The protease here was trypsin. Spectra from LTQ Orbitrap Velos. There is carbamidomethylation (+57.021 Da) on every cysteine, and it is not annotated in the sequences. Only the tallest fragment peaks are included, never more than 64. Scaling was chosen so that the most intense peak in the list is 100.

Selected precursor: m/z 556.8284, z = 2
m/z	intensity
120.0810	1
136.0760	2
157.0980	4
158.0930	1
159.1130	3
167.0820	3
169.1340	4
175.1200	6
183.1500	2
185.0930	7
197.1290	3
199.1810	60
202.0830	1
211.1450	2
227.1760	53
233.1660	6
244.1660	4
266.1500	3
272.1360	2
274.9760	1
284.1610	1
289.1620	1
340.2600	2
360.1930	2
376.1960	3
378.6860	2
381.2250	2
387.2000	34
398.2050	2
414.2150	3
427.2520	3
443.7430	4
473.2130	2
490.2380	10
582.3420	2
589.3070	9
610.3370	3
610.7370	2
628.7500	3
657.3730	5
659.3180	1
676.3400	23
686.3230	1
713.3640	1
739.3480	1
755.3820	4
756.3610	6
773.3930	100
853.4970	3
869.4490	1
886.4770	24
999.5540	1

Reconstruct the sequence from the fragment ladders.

Neutral mass 1111.642 Da (precursor m/z 556.8284, 2+).

y-ion ladder, read starting at the C-terminus, from H2O plus a proton (19.018):
y1 175.1200: +156.1022 = R
y2 289.1620: +114.0420 = N
y3 376.1960: +87.0340 = S
y4 490.2380: +114.0420 = N
y5 589.3070: +99.0690 = V
y6 676.3400: +87.0330 = S
y7 773.3930: +97.0530 = P
y8 886.4770: +113.0840 = L/I
y9 999.5540: +113.0770 = L/I
Gap from the last y ion to MH+: 113.10 = L/I

b series, reading in from the N-terminus, initial value a proton (1.007):
b2 227.1760: +226.1687 = a gap consistent with L/I + L/I
b3 340.2600: +113.0840 = L/I

Answer: the peptide is LILPSVNSNR, with calculated mass 1111.635 Da. Telling L from I takes more than these masses.

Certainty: almost certain, 99%
Matched peaks: [(175.1200, "y1"), (289.1620, "y2"), (376.1960, "y3"), (490.2380, "y4"), (589.3070, "y5"), (676.3400, "y6"), (773.3930, "y7"), (387.2000, "y7++"), (886.4770, "y8"), (443.7430, "y8++"), (999.5540, "y9"), (227.1760, "b2"), (340.2600, "b3"), (158.0930, "y1-NH3"), (272.1360, "y2-NH3"), (473.2130, "y4-NH3"), (659.3180, "y6-NH3"), (755.3820, "y7-H2O"), (756.3610, "y7-NH3"), (378.6860, "y7-NH3++"), (869.4490, "y8-NH3"), (199.1810, "a2"), (157.0980, "internal-PS-CO"), (167.0820, "internal-PS-H2O"), (183.1500, "internal-LP-CO"), (185.0930, "internal-PS"), (202.0830, "internal-NS"), (211.1450, "internal-LP"), (266.1500, "internal-PSV-H2O"), (284.1610, "internal-PSV"), (398.2050, "internal-PSVN")]